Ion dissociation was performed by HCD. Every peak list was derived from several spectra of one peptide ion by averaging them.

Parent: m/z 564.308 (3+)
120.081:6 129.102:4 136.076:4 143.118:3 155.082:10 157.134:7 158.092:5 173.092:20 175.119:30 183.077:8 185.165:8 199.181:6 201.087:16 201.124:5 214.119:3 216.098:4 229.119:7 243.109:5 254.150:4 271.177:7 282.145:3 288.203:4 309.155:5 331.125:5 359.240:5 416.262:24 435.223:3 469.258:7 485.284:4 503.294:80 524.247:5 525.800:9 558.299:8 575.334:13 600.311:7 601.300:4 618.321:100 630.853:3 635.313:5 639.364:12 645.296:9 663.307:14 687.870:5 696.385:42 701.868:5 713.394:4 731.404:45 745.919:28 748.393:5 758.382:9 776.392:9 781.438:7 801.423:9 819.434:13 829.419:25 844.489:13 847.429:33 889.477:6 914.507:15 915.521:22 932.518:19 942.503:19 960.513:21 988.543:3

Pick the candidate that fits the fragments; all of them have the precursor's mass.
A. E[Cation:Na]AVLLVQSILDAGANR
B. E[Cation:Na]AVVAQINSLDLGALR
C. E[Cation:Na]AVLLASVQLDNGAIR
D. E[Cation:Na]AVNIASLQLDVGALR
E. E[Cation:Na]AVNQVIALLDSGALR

E, that is, E[Cation:Na]AVNQVIALLDSGALR. Counting the matched b and y ions gives 2 for A, 6 for B, 5 for C, 4 for D and 13 for E.

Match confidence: confident, 99%
Matched peaks: 158.092 (y(1)-NH3); 175.119 (y(1)); 201.124 (internal LD-CO); 214.119 (internal VN); 216.098 (internal SGA); 229.119 (internal LD); 243.109 (internal NQ); 271.177 (y(2)-NH3); 288.203 (y(2)); 331.125 (internal DSGA); 359.240 (y(3)); 416.262 (y(4)); 485.284 (y(5)-H2O); 503.294 (y(5)); 558.299 (precursor-H2O 3+); 600.311 (y(6)-H2O); 601.300 (y(6)-NH3); 618.321 (y(6)); 635.313 (a(6)); 645.296 (b(6)-H2O); 663.307 (b(6)); 713.394 (y(7)-H2O); 731.404 (y(7)); 748.393 (a(7)); 758.382 (b(7)-H2O); 776.392 (b(7)); 819.434 (a(8)); 829.419 (b(8)-H2O); 844.489 (y(8)); 847.429 (b(8)); 915.521 (y(9)); 932.518 (a(9)); 942.503 (b(9)-H2O); 960.513 (b(9))